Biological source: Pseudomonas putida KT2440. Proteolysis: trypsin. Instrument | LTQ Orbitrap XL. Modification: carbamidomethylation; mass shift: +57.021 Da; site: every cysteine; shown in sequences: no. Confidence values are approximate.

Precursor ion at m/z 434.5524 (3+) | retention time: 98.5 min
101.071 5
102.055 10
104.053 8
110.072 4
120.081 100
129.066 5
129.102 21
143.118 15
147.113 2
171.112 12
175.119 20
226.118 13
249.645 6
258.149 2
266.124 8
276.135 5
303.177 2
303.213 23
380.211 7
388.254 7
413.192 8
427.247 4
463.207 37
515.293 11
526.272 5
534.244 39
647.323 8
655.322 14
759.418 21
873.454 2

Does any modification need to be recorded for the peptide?
No.

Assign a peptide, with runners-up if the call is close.
1. GAHFIELACQR - very strong, 99%

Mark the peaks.
120.08,immonium F
534.24,y4
463.21,y3
175.12,y1
655.32,b6
102.06,immonium E
647.32,y5
413.19,b4
266.12,b3
101.07,a2
129.07,b2
526.27,b5
110.07,immonium H
303.18,y2